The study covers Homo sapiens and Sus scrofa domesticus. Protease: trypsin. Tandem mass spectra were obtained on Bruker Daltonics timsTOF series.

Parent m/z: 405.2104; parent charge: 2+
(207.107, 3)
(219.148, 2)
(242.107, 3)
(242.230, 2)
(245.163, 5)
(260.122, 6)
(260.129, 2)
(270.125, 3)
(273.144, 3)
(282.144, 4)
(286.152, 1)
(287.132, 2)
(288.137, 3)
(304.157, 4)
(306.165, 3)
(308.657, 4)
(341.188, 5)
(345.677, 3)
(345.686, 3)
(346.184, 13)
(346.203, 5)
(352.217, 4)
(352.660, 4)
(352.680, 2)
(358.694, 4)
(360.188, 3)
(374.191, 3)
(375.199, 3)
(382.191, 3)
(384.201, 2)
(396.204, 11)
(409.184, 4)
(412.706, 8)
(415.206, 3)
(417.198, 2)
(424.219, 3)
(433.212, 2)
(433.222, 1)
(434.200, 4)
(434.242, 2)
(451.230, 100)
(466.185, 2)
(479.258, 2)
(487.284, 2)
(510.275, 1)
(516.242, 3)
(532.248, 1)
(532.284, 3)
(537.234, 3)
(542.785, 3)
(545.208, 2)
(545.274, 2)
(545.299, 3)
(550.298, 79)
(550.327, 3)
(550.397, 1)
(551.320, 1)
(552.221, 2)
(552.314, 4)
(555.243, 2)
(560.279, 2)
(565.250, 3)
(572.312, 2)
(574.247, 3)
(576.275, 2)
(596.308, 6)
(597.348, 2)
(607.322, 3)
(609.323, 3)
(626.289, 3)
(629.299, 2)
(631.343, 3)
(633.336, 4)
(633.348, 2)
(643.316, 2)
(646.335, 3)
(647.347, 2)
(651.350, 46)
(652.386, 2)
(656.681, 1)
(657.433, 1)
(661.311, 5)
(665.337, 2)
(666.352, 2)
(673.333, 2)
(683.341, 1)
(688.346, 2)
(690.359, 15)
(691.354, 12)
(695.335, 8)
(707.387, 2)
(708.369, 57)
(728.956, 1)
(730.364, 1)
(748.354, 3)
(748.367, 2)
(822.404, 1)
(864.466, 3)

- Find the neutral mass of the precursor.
  With 1.00728 as the proton mass, (m/z − 1.00728) × 2 = 808.406 Da.

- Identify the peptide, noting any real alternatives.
  TGTVFER
Estimated confidence: confident, 99%

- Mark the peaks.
  m/z 260.12: b3
m/z 286.15: y2-H2O
m/z 287.13: y2-NH3
m/z 304.16: y2
m/z 341.19: b4-H2O
m/z 345.69: y6-H2O^2+
m/z 396.20: precursor-H2O^2+
m/z 433.22: y3-H2O
m/z 434.20: y3-NH3
m/z 451.23: y3
m/z 532.28: y4-H2O
m/z 550.30: y4
m/z 633.34: y5-H2O
m/z 651.35: y5
m/z 690.36: y6-H2O
m/z 691.35: y6-NH3
m/z 708.37: y6

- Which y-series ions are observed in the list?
  y2, y3, y4, y5 and y6.

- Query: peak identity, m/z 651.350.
  Ion y5 is the peak at m/z 651.350: the last 5 residues (TVFER), charge 1+.

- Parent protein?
  Mucin-6 (MUC6, Q6W4X9, Homo sapiens), residues 598 to 604.